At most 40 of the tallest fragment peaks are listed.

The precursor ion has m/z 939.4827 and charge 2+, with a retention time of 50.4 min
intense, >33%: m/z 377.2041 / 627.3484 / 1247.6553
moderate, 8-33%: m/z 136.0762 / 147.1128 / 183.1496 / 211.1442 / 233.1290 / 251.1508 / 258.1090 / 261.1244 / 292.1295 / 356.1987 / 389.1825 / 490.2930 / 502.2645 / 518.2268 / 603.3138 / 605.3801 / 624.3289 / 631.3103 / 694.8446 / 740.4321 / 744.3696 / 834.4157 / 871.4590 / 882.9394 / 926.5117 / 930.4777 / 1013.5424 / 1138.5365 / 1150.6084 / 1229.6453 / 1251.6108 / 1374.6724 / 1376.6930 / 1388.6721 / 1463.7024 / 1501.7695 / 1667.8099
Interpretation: LPYQEPHSWIHLTEK
Match confidence: 99%
Modified residues: none | Molecular formula: C88H128N22O24 | Calculated monoisotopic mass: 1876.9472 Da | Explained intensity: 92% | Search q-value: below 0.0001
What each peak is: 147.11 = y1, 377.20 = y3, 490.29 = y4, 627.35 = y5, 740.43 = y6, 926.51 = y7, 1013.54 = y8, 1150.61 = y9, 1247.66 = y10, 624.33 = y10++, 1376.69 = y11, 1667.81 = y13, 834.42 = y13++, 882.94 = y14++, 211.14 = b2, 502.26 = b4, 631.31 = b5, 1138.54 = b9, 1251.61 = b10, 1388.67 = b11, 694.84 = b11++, 1501.77 = b12, 1229.65 = y10-H2O, 744.37 = y12-NH3++, 356.20 = b3-H2O, 183.15 = a2, 603.31 = a5, 930.48 = precursor-H2O++, 233.13 = internal-PY-CO, 251.15 = internal-IH, 258.11 = internal-QE, 261.12 = internal-PY, 292.13 = internal-YQ, 389.18 = internal-PYQ, 518.23 = internal-PYQE, 136.08 = immonium Y

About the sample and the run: Taxon: Drosophila melanogaster. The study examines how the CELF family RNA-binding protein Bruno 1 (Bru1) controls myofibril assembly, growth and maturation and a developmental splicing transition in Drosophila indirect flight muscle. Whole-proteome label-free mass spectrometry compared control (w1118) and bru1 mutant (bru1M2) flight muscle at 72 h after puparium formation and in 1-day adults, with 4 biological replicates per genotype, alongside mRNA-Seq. Peptides were produced with trypsin as the protease. Spectra from Q Exactive HF, fragmentation method HCD.